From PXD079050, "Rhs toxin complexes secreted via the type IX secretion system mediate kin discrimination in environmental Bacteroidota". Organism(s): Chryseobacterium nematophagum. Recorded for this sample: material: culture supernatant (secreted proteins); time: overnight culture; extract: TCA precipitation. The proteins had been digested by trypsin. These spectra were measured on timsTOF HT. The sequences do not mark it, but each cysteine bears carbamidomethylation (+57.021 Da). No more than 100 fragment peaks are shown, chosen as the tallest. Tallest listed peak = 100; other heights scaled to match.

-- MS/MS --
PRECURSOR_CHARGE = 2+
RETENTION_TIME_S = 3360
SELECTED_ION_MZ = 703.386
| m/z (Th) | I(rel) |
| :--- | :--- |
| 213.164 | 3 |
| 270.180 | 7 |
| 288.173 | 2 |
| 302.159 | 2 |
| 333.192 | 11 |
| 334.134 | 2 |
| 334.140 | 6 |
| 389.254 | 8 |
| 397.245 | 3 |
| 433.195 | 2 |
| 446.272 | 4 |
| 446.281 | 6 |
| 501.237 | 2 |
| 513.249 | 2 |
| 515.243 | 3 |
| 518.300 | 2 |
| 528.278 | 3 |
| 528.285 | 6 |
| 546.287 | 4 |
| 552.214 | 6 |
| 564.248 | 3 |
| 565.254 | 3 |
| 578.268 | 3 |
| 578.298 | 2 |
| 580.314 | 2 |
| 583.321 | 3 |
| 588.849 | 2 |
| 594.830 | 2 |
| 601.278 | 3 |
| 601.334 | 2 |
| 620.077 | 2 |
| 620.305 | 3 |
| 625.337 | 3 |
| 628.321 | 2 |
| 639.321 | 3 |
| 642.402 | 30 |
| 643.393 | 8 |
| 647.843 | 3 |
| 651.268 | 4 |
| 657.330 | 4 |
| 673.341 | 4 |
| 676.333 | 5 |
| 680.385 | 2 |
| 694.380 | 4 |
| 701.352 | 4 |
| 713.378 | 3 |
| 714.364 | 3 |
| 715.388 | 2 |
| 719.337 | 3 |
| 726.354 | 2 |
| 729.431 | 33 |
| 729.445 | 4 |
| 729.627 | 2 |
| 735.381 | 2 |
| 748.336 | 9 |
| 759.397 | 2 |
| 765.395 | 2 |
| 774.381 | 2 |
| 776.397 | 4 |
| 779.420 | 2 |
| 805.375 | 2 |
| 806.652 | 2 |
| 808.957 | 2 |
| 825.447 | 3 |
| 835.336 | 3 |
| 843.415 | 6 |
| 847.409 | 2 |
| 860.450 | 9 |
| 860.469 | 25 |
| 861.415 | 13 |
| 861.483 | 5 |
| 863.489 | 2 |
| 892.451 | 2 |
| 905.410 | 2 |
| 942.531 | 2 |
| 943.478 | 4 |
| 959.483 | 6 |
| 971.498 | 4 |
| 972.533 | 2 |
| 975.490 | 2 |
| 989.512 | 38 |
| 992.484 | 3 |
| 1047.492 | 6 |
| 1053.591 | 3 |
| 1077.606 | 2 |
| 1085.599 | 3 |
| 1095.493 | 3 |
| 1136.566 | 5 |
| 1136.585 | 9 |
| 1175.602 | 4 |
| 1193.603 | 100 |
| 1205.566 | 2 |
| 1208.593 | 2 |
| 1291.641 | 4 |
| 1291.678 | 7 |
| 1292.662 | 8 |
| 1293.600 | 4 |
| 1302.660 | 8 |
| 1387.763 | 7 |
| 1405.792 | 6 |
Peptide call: IVGFEMSPVLWK
Reliability: confident, 99%
Calculated mass: 1404.7475 Da
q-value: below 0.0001
Organism: Chryseobacterium nematophagum
Order not fixed by the main ion series: W11-K12
Ions assigned: 213.164 b2; 270.180 b3; 333.192 y2; 334.140 int. GFE; 397.245 int. SPVL; 446.272 y3; 518.300 a5; 528.285 b5-H2O; 546.287 b5; 642.402 y5; 694.380 precursor-H2O²⁺; 729.431 y6; 843.415 b8-H2O; 860.469 y7; 861.415 b8; 971.498 y8-H2O; 989.512 y8; 1136.585 y9; 1175.602 y10-H2O; 1193.603 y10; 1292.662 y11